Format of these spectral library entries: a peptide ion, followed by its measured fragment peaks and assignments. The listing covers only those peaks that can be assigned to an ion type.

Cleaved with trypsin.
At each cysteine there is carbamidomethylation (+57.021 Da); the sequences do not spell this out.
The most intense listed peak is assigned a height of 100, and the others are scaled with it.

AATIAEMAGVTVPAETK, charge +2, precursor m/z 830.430
BEGIN PEAKS
[129.102, 32] y1-H2O
[130.087, 9] y1-NH3
[143.082, 6] b2
[147.113, 25] y1
[226.118, 19] b3-H2O
[244.129, 17] b3
[248.162, 11] y2
[268.166, 8] internal VPA
[298.140, 8] internal PAE
[339.203, 13] b4-H2O
[357.212, 10] b4
[399.185, 7] internal PAET
[410.240, 9] b5-H2O
[428.246, 6] b5
[527.284, 6] y5-H2O
[539.283, 12] b6-H2O
[545.293, 100] y5
[644.364, 16] y6
[670.325, 11] b7-H2O
[688.331, 7] b7
[741.354, 9] b8-H2O
[745.414, 26] y7
[759.373, 6] b8
[901.500, 41] y9
[972.535, 25] y10
[1103.578, 18] y11
[1232.619, 16] y12
[1303.656, 15] y13
END PEAKS
Chance of being right: 0.90

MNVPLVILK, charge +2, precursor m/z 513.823
BEGIN PEAKS
[72.082, 22] imm. V
[84.082, 8] imm. K-NH3
[86.097, 100] imm. L/I
[87.056, 2] imm. N
[104.053, 42] imm. M
[129.103, 17] y1-H2O
[130.087, 5] y1-NH3
[147.113, 11] y1
[183.150, 3] internal PL-CO
[185.166, 3] internal LV-CO
[186.123, 5] internal NV-CO
[197.129, 2] internal VP
[199.181, 8] internal IL-CO
[211.144, 7] internal PL
[213.160, 2] internal LV
[214.119, 2] internal NV
[218.096, 4] a2
[227.176, 4] internal IL
[229.065, 7] b2-NH3
[246.091, 65] b2
[260.197, 5] y2
[310.213, 15] internal VPL
[326.244, 1] internal LVI
[341.748, 7] y6 2+
[345.160, 6] b3
[373.282, 7] y3
[423.297, 12] internal PLVI
[472.350, 3] y4
[536.380, 5] internal PLVIL
[585.435, 3] y5
[682.487, 35] y6
[781.558, 6] y7
[895.598, 4] y8
END PEAKS
Chance of being right: 0.99

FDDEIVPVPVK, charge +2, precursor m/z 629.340
BEGIN PEAKS
[102.055, 5] imm. E
[120.081, 100] imm. F
[129.102, 25] y1-H2O
[130.086, 10] y1-NH3
[147.113, 27] y1
[169.134, 10] internal VP-CO
[185.165, 6] internal IV-CO
[197.128, 14] internal VP
[213.160, 4] internal IV
[215.138, 5] internal EI-CO
[231.061, 4] internal DD
[235.108, 24] a2
[243.134, 3] internal EI
[245.076, 18] internal DE
[246.180, 4] y2
[263.103, 23] b2
[294.180, 2] internal PVP
[296.197, 2] internal VPV
[325.222, 3] y3-H2O
[343.234, 83] y3
[358.161, 13] internal DEI
[360.104, 11] internal DDE
[378.129, 24] b3
[393.251, 5] internal VPVP
[442.301, 4] y4
[457.231, 3] internal DEIV
[473.186, 6] internal DDEI
[479.176, 7] a4
[489.160, 6] b4-H2O
[507.173, 20] b4
[539.355, 56] y5
[592.260, 5] a5
[620.252, 5] b5
[638.425, 37] y6
[751.507, 16] y7
[880.556, 7] y8
[995.578, 18] y9
[1110.600, 10] y10
END PEAKS
Chance of being right: 0.99

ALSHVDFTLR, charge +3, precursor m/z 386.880
BEGIN PEAKS
[86.097, 100] imm. L/I
[110.071, 13] imm. H
[120.081, 24] imm. F
[157.133, 35] a2
[158.092, 2] y1-NH3
[175.119, 19] y1
[185.128, 9] b2
[244.165, 2] a3
[288.202, 6] y2
[320.172, 3] internal LSH-H2O
[324.163, 4] internal SHV
[338.181, 4] internal LSH
[389.251, 5] y3
[409.215, 1] b4
[439.194, 3] internal SHVD
[444.239, 16] y7 2+
[487.755, 15] y8 2+
[536.316, 12] y4
[544.298, 3] y9 2+
[623.314, 2] b6
[651.344, 18] y5
[750.412, 22] y6
END PEAKS
Chance of being right: 0.99

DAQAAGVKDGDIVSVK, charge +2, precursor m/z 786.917
BEGIN PEAKS
[129.102, 85] y1-H2O
[130.086, 37] y1-NH3
[147.112, 100] y1
[159.076, 22] a2
[187.071, 28] b2
[200.102, 12] internal AQ
[246.181, 29] y2
[271.140, 7] internal AQA
[299.170, 8] internal AAGV
[315.129, 66] b3
[333.212, 50] y3
[386.167, 78] b4
[432.282, 28] y4
[457.205, 33] b5
[514.224, 12] b6
[545.366, 35] y5
[558.816, 9] y11 2+
[571.272, 11] b12 2+
[594.335, 32] y12 2+
[613.294, 24] b7
[629.851, 38] y13 2+
[685.369, 28] y14-NH3 2+
[693.883, 12] y14 2+
[717.409, 23] y7
[729.399, 32] y15 2+
[814.422, 9] y8-H2O
[832.444, 40] y8
[960.534, 55] y9
[1028.465, 39] b11
[1059.604, 11] y10
[1116.625, 91] y11
[1141.551, 12] b12
[1187.652, 38] y12
[1240.630, 8] b13
[1258.692, 26] y13
[1309.650, 11] b14-H2O
END PEAKS
Chance of being right: 0.99